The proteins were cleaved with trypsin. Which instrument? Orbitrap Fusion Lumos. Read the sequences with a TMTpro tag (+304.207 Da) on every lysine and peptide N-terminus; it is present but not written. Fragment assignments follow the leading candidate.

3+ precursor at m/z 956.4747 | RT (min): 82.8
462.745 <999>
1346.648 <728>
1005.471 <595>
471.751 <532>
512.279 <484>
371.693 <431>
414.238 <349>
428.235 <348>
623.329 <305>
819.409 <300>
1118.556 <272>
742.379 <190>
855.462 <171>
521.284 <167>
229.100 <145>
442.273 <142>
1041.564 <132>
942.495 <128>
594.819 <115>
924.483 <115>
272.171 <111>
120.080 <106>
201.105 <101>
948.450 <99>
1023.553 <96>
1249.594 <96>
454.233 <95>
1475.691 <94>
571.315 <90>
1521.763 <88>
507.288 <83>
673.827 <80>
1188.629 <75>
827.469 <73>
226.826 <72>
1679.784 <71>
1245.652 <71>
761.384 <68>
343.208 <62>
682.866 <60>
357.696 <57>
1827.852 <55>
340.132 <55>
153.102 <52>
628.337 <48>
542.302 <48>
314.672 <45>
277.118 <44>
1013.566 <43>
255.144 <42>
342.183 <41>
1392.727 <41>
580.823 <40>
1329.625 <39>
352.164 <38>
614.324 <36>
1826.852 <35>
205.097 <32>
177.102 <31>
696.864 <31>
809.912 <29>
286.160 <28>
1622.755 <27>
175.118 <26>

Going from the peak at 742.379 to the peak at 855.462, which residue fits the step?
The interval measures 113.083 and matches leucine or isoleucine (L/I), residue mass 113.084.

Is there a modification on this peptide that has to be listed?
No, nothing to report.

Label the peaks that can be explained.
175.118: y1 +R, 272.171: y2 +P, 343.208: y3 +A, 542.302: y5 +QA, 819.409: y8 +GGY, 948.450: y9 +E, 1005.471: y10 +G, 1118.556: y11 +L, 1249.594: y12 +M, 1346.648: y13 +P, 673.827: y13^2, 1475.691: y14 +E, 1622.755: y15 +F, 1679.784: y16 +G, 1826.852: y17 +F, 442.273: b1 +H, 571.315: b2 +E, 286.160: b2^2, 628.337: b3 +G, 314.672: b3^2, 742.379: b4 +N, 371.693: b4^2, 855.462: b5 +I, 428.235: b5^2, 942.495: b6 +S, 471.751: b6^2, 1041.564: b7 +V, 521.284: b7^2, 1188.629: b8 +F, 594.819: b8^2, 1245.652: b9 +G, 623.329: b9^2, 1392.727: b10 +F, 696.864: b10^2, 1521.763: b11 +E, 761.384: b11^2, 809.912: b12^2 +P, 255.144: y2-17, 1329.625: y13-17, 924.483: b6-18, 462.745: b6-18^2, 1023.553: b7-18, 512.279: b7-18^2, 614.324: b9-18^2, 827.469: a5, 1013.566: a7, 177.102: int(FG-28), 201.105: int(PM-28), 205.097: int(FG), 229.100: int(PM), 277.118: int(FE), 342.183: int(PML), 352.164: int(FGF), 120.080: F immonium, 1827.852: y17 isotope

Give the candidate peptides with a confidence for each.
1. HEGNISVFGFEPMLGEGGYQAAPR (confidence 99%)